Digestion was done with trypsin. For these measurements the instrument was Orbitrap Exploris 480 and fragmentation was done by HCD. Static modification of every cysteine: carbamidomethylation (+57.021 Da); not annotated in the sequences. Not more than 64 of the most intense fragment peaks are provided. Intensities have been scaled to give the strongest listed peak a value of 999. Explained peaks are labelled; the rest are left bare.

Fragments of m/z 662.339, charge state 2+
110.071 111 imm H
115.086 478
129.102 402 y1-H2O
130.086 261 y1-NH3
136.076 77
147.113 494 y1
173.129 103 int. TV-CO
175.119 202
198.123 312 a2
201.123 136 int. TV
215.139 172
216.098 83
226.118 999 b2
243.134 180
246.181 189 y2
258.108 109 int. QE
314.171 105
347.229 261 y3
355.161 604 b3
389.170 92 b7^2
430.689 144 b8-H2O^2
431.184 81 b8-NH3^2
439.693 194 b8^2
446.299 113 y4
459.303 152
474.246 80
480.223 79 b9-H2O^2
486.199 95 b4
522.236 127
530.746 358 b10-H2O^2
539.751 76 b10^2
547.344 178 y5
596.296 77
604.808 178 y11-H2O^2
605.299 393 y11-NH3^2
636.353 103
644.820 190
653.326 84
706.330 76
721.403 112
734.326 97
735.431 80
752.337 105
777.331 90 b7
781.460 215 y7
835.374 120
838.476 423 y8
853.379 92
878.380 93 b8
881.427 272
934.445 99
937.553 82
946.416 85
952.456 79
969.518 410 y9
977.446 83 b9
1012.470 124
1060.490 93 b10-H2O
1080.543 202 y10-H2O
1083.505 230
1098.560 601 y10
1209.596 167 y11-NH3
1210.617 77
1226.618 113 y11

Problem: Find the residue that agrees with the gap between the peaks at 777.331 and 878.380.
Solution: Difference 101.049, in line with threonine (T) (residue mass 101.048).

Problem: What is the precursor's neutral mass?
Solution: Neutral mass = 2 × (m/z − 1.00728) = 1322.663 Da.

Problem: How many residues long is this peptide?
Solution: Number of residues: 12.

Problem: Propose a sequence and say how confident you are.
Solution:
- PQEMGPHTVTVK [99%]